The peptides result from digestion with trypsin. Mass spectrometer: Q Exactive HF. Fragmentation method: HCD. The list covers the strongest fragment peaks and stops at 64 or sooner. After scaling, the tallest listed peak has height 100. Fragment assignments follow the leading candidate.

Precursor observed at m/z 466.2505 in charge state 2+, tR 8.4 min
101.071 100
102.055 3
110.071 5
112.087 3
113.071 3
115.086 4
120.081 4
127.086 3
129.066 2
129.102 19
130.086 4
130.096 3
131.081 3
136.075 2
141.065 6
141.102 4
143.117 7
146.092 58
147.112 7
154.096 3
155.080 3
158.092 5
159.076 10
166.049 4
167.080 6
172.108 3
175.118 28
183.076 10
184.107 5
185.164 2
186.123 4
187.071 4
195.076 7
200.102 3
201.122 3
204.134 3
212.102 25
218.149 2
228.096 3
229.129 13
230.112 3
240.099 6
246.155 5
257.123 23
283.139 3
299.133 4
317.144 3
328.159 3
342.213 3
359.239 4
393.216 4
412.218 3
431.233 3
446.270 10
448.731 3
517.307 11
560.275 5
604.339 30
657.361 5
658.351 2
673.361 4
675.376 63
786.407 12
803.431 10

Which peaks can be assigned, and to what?
175.118 is y(1) +R, 246.155 is y(2) +A, 359.239 is y(3) +I, 446.270 is y(4) +S, 517.307 is y(5) +A, 604.339 is y(6) +S, 675.376 is y(7) +A, 803.431 is y(8) +Q, 129.066 is b(1) +(cam)-A, 257.123 is b(2) +Q, 328.159 is b(3) +A, 158.092 is y(1)-NH3, 342.213 is y(3)-NH3, 657.361 is y(7)-H2O, 658.351 is y(7)-NH3, 786.407 is y(8)-NH3, 393.216 is y(8)-H2O^2+, 240.099 is b(2)-NH3, 101.071 is a(1), 229.129 is a(2), 131.081 is int. AS-CO, 141.065 is int. AS-H2O, 159.076 is int. AS, 172.108 is int. QA-CO, 200.102 is int. QA, 201.122 is int. SI, 212.102 is int. ASA-H2O, 230.112 is int. ASA, 317.144 is int. ASAS, 112.087 is imm R-NH3

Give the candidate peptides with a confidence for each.
1. (cam)-AQASASIAR 0.85

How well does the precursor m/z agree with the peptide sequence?
Taking 466.2514 as the calculated m/z, the error equals -2.0 ppm.

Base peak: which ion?
m/z 101.071 represents a(1), namely the first residue (A), charge 1+, minus CO.

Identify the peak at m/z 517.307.
The peak at m/z 517.307 is assigned to y(5), which represents the last 5 residues (ASIAR), charge 1+.

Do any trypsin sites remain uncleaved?
There are none.